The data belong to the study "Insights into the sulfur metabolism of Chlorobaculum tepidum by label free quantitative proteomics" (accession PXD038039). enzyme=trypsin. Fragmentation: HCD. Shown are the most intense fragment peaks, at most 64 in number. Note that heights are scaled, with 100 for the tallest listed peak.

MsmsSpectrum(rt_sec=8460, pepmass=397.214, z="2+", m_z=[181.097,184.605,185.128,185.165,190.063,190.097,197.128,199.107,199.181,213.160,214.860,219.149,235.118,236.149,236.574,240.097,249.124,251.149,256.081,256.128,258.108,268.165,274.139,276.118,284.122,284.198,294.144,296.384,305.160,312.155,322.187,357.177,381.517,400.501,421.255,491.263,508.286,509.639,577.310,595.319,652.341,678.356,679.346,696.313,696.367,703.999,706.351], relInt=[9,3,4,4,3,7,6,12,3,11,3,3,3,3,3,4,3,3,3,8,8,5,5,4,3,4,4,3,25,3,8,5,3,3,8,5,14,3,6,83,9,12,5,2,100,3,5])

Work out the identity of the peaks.
322.187 (y2+) | 421.255 (y3+) | 508.286 (y4+) | 595.319 (y5+) | 696.367 (y6+) | 199.107 (b2+) | 305.160 (y2-NH3+) | 491.263 (y4-NH3+) | 577.310 (y5-H2O+) | 678.356 (y6-H2O+) | 679.346 (y6-NH3+) | 181.097 (b2-H2O+) | 256.128 (int. SSV-H2O) | 258.108 (int. TSS-H2O) | 274.139 (int. SSV) | 276.118 (int. TSS)

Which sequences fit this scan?
#1 PTSSVFR, high, 99%

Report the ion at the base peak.
The ion at m/z 696.367 is y6+, corresponding to the last 6 residues (TSSVFR), charge 1+.

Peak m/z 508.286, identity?
The ion y4+ accounts for m/z 508.286: the last 4 residues (SVFR), charge 1+.